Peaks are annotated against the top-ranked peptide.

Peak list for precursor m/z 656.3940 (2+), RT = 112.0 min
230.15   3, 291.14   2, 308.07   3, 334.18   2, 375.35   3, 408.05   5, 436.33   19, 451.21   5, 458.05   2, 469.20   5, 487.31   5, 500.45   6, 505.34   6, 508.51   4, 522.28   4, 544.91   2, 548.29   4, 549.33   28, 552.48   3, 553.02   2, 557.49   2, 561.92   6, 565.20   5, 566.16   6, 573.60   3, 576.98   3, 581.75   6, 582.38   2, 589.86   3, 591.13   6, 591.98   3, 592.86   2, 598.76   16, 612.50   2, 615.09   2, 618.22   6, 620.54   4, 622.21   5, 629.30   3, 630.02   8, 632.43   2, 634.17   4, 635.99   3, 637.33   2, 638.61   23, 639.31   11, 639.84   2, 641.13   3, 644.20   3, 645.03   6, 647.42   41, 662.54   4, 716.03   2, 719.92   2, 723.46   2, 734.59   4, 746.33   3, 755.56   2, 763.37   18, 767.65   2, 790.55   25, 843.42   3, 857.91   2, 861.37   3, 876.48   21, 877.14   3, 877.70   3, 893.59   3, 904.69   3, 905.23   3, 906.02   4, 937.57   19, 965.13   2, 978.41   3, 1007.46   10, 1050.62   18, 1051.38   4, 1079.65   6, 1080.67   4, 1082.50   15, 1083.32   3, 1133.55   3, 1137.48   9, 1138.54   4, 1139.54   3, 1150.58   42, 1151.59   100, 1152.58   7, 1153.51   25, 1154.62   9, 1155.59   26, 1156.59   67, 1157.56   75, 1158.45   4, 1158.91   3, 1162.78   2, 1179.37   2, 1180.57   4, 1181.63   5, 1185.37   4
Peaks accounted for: y3 375.35 | b1 436.33 | y4 522.28 | b2 549.33 | y5-H2O 632.43 | precursor-H2O^2 647.42 | b3 662.54 | y6 763.37 | b4 790.55 | y7 876.48 | b5 937.57 | b6 1050.62 | b7 1137.48 | b7 M+1 1138.54
Peptide call: [+304.2071]-MILQFISR (confidence 99%)
Monoisotopic mass: 1310.7705 Da
Mass error: +2.2 ppm
Explained intensity: 24%
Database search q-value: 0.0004
Source protein: Dynamin-2 (Dnm2, P39054)
Residues: 159-166
Specificity: one end was not made by the enzyme

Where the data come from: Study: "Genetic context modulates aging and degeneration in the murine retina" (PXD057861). Organism: Mus musculus. Enzyme used for proteolysis: trypsin. Instrument: Orbitrap Eclipse; fragmentation: CID. Fragment masses are of low resolution, good to about 0.5 m/z.